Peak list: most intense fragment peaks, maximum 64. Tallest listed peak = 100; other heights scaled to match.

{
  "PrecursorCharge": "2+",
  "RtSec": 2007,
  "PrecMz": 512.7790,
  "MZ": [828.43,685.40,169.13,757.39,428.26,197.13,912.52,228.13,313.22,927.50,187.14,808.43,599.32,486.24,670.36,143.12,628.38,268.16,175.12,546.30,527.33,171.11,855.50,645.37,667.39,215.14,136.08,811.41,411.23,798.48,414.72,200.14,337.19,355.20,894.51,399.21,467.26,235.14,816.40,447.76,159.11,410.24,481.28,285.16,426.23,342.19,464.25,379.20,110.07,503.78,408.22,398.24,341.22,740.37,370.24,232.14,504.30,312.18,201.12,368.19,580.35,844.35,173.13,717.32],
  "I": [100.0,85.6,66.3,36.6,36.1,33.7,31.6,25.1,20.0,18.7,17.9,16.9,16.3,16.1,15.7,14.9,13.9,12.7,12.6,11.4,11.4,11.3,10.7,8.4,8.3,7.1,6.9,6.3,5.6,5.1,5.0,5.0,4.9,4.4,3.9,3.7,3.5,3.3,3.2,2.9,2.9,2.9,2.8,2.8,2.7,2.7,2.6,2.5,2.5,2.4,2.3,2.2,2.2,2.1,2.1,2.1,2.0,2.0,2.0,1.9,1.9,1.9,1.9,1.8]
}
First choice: PVASALSSHR
Confidence: 99%
Theoretical neutral mass: 1023.5461 Da; Matched intensity: 52%; Protein: Transcription cofactor vestigial-like protein 4 (VGLL4, Q14135); Neutral mass: 1023.543 Da; Residues the ladder does not order: none
Assignments: y1+ (175.12) | y2+ (312.18) | y3+ (399.21) | y4+ (486.24) | y5+ (599.32) | y6+ (670.36) | y7+ (757.39) | y7++ (379.20) | y8+ (828.43) | y8++ (414.72) | y9+ (927.50) | y9++ (464.25) | b2+ (197.13) | b3+ (268.16) | b4+ (355.20) | b5+ (426.23) | y7-NH3+ (740.37) | y8-NH3+ (811.41) | b4-H2O+ (337.19) | b5-H2O+ (408.22) | a2+ (169.13) | a5+ (398.24) | precursor-H2O++ (503.78) | internal-VA-CO (143.12) | internal-VA (171.11) | internal-LS-CO (173.13) | internal-LS (201.12) | imm H (110.07)

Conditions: The sample was sourced from Homo sapiens. Peptides were fragmented with HCD.